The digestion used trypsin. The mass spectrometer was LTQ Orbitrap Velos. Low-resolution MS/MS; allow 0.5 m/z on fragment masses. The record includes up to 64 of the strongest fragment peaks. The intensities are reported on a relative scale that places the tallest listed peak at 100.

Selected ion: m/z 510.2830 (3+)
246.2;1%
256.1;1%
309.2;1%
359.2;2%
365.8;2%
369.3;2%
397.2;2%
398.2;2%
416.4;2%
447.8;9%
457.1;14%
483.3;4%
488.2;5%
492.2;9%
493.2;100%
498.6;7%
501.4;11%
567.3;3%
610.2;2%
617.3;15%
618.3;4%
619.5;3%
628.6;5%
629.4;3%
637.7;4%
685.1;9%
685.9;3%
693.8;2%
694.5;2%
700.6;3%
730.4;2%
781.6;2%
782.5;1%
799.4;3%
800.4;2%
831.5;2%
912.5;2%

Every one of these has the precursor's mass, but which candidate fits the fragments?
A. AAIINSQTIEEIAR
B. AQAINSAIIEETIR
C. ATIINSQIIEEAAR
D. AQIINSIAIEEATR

A fits best. Looking at matched b and y ions, we get 16 for A, 2 for B, 1 for C and 1 for D.

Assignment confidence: 99%
Annotated peaks: 617.3 y5, 457.1 b9++, 447.8 b9-H2O++, 685.1 y12-H2O++, 488.2 y4, 483.3 b5, 618.3 y5 isotope, 799.4 b8, 359.2 y3, 416.4 y7++, 912.5 b9, 369.3 b4, 800.4 b8 isotope, 256.1 b3